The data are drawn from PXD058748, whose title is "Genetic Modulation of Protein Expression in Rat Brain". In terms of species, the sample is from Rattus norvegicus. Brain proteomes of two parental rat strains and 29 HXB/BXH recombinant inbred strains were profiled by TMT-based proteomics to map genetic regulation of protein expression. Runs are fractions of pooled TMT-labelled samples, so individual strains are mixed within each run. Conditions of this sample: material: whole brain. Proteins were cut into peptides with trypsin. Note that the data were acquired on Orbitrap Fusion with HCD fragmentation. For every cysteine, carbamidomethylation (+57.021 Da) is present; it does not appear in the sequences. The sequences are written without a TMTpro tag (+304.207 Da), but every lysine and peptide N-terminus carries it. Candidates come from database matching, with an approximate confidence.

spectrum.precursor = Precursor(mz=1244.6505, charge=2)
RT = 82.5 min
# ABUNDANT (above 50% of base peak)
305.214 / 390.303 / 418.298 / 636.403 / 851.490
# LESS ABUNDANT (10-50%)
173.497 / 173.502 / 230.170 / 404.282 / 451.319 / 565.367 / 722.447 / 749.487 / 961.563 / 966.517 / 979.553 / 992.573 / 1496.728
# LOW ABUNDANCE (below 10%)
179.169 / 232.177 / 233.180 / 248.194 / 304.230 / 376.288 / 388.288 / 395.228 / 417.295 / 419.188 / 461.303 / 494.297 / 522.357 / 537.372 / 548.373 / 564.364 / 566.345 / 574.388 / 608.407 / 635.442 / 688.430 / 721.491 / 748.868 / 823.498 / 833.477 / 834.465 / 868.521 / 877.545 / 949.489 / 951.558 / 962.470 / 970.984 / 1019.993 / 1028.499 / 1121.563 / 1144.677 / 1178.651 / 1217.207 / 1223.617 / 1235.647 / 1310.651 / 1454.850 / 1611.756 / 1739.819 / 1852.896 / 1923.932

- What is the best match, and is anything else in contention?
  IFALQDWSQEDERDK, probability 0.99

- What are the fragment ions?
  tag ion	305.214
a1	390.303
b1	418.298
y1	451.319
a2	537.372
b2	565.367
y2	566.345
a3	608.407
b3	636.403
a4	721.491
y3	722.447
y9++	748.868
b4	749.487
y4-H2O	833.477
y4-NH3	834.465
y4	851.490
b5	877.545
y5-NH3	949.489
y13++	962.470
y5	966.517
b6	992.573
b7	1178.651
y7	1223.617
precursor-H2O++	1235.647
y8	1310.651
y9	1496.728
y10	1611.756
y11	1739.819
y12	1852.896
y13	1923.932

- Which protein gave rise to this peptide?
  Succinate--CoA ligase [ADP-forming] subunit beta, mitochondrial (Sucla2, A0A8I6A1U8), residues 276 to 290.

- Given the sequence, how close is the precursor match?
  The deviation from the calculated m/z of 1244.6518 is -1.1 ppm.

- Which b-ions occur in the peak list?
  b1, b2, b3, b4, b5, b6 and b7.

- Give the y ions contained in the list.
  y1, y2, y3, y4, y5, y7, y8, y9, y10, y11, y12 and y13.